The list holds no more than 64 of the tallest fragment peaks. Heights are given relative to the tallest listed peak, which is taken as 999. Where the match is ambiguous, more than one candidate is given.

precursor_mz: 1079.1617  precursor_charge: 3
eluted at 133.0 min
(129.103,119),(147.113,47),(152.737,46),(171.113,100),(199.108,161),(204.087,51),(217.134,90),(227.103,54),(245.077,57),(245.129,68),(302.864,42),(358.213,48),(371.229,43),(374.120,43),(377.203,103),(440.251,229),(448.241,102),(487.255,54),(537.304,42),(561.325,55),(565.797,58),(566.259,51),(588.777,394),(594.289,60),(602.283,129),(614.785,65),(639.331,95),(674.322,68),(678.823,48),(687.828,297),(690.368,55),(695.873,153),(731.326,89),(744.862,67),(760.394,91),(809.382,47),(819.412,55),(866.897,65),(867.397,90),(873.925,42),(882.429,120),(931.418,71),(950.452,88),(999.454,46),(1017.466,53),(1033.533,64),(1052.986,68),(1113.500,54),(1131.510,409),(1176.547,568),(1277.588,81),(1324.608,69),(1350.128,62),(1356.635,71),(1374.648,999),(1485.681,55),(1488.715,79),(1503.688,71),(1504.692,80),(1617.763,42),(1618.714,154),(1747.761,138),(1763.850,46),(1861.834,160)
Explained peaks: 147.113 y1; 377.203 y3; 448.241 y4; 561.325 y5; 690.368 y6; 819.412 y7; 950.452 y8; 1176.547 y10; 588.777 y10^2; 1277.588 y11; 1374.648 y12; 687.828 y12^2; 1503.688 y13; 1618.714 y14; 1747.761 y15; 1052.986 y18^2; 371.229 b3; 1017.466 b9; 1131.510 b10; 566.259 b10^2; 614.785 b11^2; 1488.715 b13; 744.862 b13^2; 1617.763 b14; 809.382 b14^2; 866.897 b15^2; 1861.834 b16; 931.418 b16^2; 129.103 y1-H2O; 1356.635 y12-H2O; 678.823 y12-H2O^2; 1485.681 y13-H2O; 440.251 b4-H3PO4; 537.304 b5-H3PO4; 999.454 b9-H2O; 1033.533 b10-H3PO4; 1113.500 b10-H2O; 565.797 b11-H3PO4^2; 639.331 b12-H3PO4^2; 695.873 b13-H3PO4^2; 760.394 b14-H3PO4^2; 1763.850 b16-H3PO4; 882.429 b16-H3PO4^2; 171.113 int(PT-CO); 199.108 int(PT); 217.134 int(PF-CO); 227.103 int(EP); 245.077 int(ED); 245.129 int(PF); 358.213 int(PFL); 374.120 int(EDE); 487.255 int(PFLE); 594.289 int(PPPSTN); 602.283 int(PFLED); 731.326 int(PFLEDE); 867.397 b15^2+i; 1504.692 y13+i
Sequence: KLES(+79.97)PPPSTNPFLEDEPTPEMEELATEK
How sure: high
PTMs: phosphorylation on S4; Theoretical neutral mass: 3234.4567 Da; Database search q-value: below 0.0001; From protein: Vacuolar protein sorting-associated protein 53 homolog (VPS53, Q5VIR6); Observed mass: 3234.463 Da; Stretches of unproven order: K1-E3, S4-T9, F12-L13, P19-E20, T26-E27

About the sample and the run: The sample under study is from Homo sapiens. Sample conditions: material: brain tissue, entorhinal cortex; clinical group: Alzheimer's disease (Braak stage III-IV); extract: Fe(III)-IMAC phosphopeptide enrichment. Enzyme used for proteolysis: trypsin. Instrument: Q Exactive HF; fragmentation: HCD.